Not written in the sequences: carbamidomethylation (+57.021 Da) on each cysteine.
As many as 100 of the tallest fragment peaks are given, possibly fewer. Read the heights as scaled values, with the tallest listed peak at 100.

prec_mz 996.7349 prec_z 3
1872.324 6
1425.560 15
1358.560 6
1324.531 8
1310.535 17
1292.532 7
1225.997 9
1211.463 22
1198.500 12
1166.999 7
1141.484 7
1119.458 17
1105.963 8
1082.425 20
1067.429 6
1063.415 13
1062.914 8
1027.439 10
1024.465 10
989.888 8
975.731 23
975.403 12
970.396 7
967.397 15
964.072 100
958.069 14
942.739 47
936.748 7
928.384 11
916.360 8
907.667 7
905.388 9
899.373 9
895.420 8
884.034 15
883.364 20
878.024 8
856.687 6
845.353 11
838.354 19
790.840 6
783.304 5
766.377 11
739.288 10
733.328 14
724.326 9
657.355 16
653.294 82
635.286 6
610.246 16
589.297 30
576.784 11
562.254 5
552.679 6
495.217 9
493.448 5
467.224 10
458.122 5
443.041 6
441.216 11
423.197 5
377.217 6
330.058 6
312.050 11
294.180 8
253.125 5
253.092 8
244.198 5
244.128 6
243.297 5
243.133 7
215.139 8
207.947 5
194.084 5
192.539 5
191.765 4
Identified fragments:
ion	m/z
y(2)	294.18
y(3)	441.22
y(5)	653.29
y(6)	766.38
y(7)	895.42
y(8)	1024.47
y(9)++	576.78
b(2)	243.13
b(4)	495.22
b(5)	610.25
b(6)	739.29
b(7)	838.35
b(8)	967.40
b(9)	1082.43
b(10)	1211.46
b(11)	1310.54
b(12)	1425.56
y(3)-CH4SO	377.22
y(5)-CH4SO	589.30
y(5)-H2O	635.29
y(12)-H3PO4++	733.33
y(13)-H3PO4++	790.84
y(20)-H3PO4++	1198.50
y(22)-H3PO4++	1324.53
b(11)-H2O	1292.53
b(18)-H3PO4++	1062.91
b(19)-H3PO4++	1119.46
a(2)	215.14
a(4)	467.22
precursor-H3PO4+++	964.07
precursor-CH4SO+++	975.40
internal DK	244.13
internal DH	253.09
precursor-CH4SO+++ iso1	975.73
b(18)-H3PO4++ iso1	1063.42
Putative peptide: IEDHDEVEDEVDES(+79.97)DKEEIPDM(+15.99)FK
Confidence: 99%
Modifications: phosphorylation on S14 and oxidation on M22; Chemical formula: C121H183N28O56PS; Calculated monoisotopic mass: 2987.1791 Da; Cleavages seen: 17 of 23

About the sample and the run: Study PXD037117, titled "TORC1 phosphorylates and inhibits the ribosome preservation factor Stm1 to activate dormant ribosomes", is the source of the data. Species listed for the study: Saccharomyces cerevisiae and Homo sapiens. Sample conditions: extract: phosphopeptides (Fe(III)-IMAC enrichment). The instrument in this experiment was Orbitrap Fusion Lumos.